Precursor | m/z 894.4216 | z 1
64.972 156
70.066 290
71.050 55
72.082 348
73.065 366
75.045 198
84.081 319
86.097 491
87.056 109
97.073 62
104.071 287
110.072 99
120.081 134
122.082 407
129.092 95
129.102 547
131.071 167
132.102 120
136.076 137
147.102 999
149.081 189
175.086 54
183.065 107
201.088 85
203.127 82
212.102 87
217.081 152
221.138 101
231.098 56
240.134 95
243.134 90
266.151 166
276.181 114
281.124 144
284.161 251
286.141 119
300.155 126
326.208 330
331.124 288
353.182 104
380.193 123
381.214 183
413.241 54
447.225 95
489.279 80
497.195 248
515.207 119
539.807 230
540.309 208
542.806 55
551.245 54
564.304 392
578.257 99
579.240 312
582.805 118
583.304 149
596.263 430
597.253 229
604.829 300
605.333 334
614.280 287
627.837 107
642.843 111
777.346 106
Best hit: SENPSVYV
Assignment confidence: 0.99
Next best: n/a
Monoisotopic mass: 893.4131 Da
Error: +1.4 ppm
Matched intensity: 29%
Fragment ions: {"596.263": "b6-H2O", "564.304": "y5", "72.082": "V immonium", "70.066": "P immonium", "331.124": "b3", "614.280": "b6", "284.161": "internal PSV", "497.195": "b5-H2O", "597.253": "b6-NH3", "266.151": "internal PSV-H2O", "217.081": "b2", "136.076": "Y immonium", "515.207": "b5", "87.056": "N immonium", "777.346": "b7", "447.225": "internal PSVY"}

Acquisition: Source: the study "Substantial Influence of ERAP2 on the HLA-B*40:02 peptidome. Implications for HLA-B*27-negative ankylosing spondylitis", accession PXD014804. The material is from Homo sapiens. The experiment did not involve protease digestion of the sample. The instrument was Q Exactive, and the fragmentation method was HCD.